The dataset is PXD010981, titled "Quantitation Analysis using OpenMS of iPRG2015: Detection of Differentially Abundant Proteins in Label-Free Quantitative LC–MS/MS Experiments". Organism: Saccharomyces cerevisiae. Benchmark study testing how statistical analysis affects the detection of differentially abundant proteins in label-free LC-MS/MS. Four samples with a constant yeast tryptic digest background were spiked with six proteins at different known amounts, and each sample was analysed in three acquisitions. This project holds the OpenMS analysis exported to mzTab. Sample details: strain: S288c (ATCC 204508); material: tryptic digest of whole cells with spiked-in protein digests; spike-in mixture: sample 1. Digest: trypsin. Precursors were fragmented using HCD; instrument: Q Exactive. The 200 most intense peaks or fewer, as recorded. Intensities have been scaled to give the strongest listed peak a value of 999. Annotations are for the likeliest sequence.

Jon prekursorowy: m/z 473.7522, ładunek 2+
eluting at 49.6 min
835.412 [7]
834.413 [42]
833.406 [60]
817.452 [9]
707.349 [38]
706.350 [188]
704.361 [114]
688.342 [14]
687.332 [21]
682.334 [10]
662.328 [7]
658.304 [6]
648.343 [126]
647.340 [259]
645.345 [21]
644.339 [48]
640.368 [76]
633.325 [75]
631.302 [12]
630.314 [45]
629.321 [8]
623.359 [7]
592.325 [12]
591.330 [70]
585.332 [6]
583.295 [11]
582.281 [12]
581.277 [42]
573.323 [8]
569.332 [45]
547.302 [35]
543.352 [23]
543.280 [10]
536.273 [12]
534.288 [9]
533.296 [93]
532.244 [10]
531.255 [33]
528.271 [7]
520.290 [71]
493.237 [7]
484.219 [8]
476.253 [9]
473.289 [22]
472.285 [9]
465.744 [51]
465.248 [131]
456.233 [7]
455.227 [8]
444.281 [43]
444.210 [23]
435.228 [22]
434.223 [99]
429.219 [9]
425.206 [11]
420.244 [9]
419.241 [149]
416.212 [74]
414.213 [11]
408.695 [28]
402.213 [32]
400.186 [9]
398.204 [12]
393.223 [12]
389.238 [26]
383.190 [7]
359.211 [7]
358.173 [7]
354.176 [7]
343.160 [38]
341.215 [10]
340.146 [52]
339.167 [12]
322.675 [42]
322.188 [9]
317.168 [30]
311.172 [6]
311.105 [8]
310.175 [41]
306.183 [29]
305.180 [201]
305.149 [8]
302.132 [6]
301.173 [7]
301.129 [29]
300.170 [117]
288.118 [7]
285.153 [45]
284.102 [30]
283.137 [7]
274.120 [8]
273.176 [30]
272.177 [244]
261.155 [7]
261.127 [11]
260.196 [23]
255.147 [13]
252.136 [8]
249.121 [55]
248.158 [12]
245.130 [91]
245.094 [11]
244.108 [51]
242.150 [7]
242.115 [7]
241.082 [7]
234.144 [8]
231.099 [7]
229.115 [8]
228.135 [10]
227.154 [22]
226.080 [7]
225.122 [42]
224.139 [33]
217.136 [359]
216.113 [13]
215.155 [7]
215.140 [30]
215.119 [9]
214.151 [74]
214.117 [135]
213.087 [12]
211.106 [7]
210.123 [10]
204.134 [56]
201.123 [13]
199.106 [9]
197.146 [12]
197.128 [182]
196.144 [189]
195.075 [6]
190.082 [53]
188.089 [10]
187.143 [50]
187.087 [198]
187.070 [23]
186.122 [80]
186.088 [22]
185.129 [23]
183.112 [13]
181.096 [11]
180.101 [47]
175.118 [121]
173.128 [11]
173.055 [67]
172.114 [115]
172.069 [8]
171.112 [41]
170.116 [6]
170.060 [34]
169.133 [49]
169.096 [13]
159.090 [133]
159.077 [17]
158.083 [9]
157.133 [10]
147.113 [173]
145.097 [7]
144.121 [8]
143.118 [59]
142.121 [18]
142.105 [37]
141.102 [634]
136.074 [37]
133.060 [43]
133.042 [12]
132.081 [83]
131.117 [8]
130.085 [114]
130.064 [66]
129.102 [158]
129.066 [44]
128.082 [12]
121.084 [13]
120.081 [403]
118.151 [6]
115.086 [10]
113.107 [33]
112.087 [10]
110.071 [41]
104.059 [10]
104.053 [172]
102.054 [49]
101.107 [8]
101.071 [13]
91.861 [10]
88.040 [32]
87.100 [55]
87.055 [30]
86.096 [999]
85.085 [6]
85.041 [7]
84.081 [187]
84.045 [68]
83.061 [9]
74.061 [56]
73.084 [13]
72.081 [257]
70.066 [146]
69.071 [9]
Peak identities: 72.081 is imm(V); 73.084 is imm(V) M+1; 74.061 is imm(T); 84.045 is imm(E-H2O); 84.081 is imm(K-NH3); 85.085 is imm(K-NH3) M+1; 86.096 is imm(L/I); 87.055 is imm(N); 87.100 is imm(L/I) M+1; 101.107 is imm(K); 102.054 is imm(E); 129.102 is y1-H2O; 130.085 is y1-NH3; 147.113 is y1; 159.090 is imm(W); 186.122 is y2-H2O; 204.134 is y2; 272.177 is a2; 288.118 is int. ETG; 300.170 is b2; 301.173 is b2 M+1; 305.180 is y3; 306.183 is y3 M+1; 343.160 is int. NVE; 408.695 is y7-NH3^2; 414.213 is b3; 416.212 is y4-H2O; 434.223 is y4; 435.228 is y4 M+1; 444.210 is int. NVET; 465.248 is prec-NH3^2; 533.296 is y5; 629.321 is y6-H2O; 630.314 is y6-NH3; 647.340 is y6; 648.343 is y6 M+1; 833.406 is y7; 834.413 is y7 M+1; 835.412 is y7 M+2
Assignment: LWNVETGK
Estimated confidence: 99%
Calculated mass: 945.4920 Da; Precursor mass error: -2.3 ppm; Bonds covered: 7 of 7; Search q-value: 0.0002; Organism: Saccharomyces cerevisiae; Neutral mass: 945.490 Da